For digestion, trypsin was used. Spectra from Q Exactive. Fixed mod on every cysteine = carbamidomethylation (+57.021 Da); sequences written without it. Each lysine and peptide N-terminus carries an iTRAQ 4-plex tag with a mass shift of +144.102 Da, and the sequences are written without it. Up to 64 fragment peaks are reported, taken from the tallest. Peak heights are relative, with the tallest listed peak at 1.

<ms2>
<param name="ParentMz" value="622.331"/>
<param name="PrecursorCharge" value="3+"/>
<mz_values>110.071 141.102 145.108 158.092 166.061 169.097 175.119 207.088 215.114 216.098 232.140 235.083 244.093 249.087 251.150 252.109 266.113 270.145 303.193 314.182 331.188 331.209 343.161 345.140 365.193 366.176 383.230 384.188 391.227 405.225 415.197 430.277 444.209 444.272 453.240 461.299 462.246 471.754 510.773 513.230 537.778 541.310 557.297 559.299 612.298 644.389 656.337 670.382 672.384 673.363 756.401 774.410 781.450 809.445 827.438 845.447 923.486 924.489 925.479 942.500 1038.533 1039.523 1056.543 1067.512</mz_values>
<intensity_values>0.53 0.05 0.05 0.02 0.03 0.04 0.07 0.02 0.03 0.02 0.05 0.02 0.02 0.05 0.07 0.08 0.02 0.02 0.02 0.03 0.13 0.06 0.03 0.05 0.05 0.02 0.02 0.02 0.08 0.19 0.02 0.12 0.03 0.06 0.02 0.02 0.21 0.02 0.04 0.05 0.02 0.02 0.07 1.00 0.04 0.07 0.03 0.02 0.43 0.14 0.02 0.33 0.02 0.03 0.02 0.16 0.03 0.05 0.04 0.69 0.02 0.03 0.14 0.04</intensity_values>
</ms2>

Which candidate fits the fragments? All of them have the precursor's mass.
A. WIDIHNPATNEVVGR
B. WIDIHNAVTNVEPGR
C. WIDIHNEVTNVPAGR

A, which is WIDIHNPATNEVVGR. Matched ions (b and y): 19 for A, 14 for B and 13 for C.

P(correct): 99%
Assigned peaks: 559.299 [b3] | 942.500 [y9] | 110.071 [imm. H] | 672.384 [b4] | 774.410 [y7] | 462.246 [b6^2] | 405.225 [b5^2] | 845.447 [y8] | 1056.543 [y10] | 673.363 [y6] | 331.188 [b1] | 430.277 [y4] | 252.109 [int(HN)] | 644.389 [a4] | 251.150 [int(IH)] | 175.119 [y1] | 444.272 [b2] | 331.209 [y3] | 513.230 [int(PATNE)] | 232.140 [y2] | 145.108 [intact tag] | 924.489 [y9-H2O] | 141.102 [int(PA-CO)] | 365.193 [int(IHN)] | 345.140 [int(TNE)] | 169.097 [int(PA)] | 925.479 [y9-NH3] | 612.298 [int(PATNEV)] | 510.773 [b7^2] | 343.161 [int(NEV)] | 444.209 [int(TNEV)] | 314.182 [y3-NH3] | 215.114 [y2-NH3] | 656.337 [y6-NH3] | 809.445 [b5] | 1039.523 [y10-NH3] | 923.486 [b6] | 244.093 [int(NE)] | 471.754 [y9^2] | 270.145 [int(PAT)] | 827.438 [y8-H2O] | 366.176 [int(DIH)] | 216.098 [int(TN)] | 781.450 [a5] | 541.310 [y5-H2O] | 384.188 [int(NPAT)] | 158.092 [y1-NH3] | 756.401 [y7-H2O] | 1038.533 [y10-H2O] | 453.240 [b6-H2O^2] | 303.193 [a1] | 537.778 [b8-NH3^2]